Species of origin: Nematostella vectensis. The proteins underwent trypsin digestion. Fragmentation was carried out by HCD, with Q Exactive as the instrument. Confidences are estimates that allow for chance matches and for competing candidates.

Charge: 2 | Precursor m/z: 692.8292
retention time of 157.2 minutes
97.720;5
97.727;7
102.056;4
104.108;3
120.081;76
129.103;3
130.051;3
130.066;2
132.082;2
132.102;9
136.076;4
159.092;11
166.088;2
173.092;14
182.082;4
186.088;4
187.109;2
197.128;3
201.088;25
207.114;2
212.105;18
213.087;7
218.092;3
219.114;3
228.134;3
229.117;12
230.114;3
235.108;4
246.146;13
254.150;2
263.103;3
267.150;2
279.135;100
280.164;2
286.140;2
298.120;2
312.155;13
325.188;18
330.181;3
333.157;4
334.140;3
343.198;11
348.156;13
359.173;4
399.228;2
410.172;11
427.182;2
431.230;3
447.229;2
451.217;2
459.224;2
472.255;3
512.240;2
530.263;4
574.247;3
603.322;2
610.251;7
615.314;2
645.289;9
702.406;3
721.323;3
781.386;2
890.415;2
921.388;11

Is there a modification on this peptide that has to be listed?
The answer is no.

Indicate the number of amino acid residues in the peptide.
12 residues.

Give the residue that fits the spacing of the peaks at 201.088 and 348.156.
Between the peaks lies a gap of 147.068, matching phenylalanine (F), for which the residue mass is 147.068.

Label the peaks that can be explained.
102.06 (imm. E); 120.08 (imm. F); 132.10 (y1+); 173.09 (a2+); 201.09 (b2+); 228.13 (y2-H2O+); 229.12 (y2-NH3+); 246.15 (y2+); 312.16 (PDV internal); 333.16 (FAN internal); 348.16 (b3+); 410.17 (FFD internal); 427.18 (DPDV internal); 447.23 (y4-NH3+); 459.22 (PDVF internal); 530.26 (PDVFA internal); 610.25 (b5+); 890.42 (y8+); 921.39 (b8+)

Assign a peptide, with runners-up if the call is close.
  AEFFDPDVFANL (prob. 0.99)

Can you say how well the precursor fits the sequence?
The m/z should be 692.8246 in theory, so the error is +6.6 ppm.

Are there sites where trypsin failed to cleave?
Zero.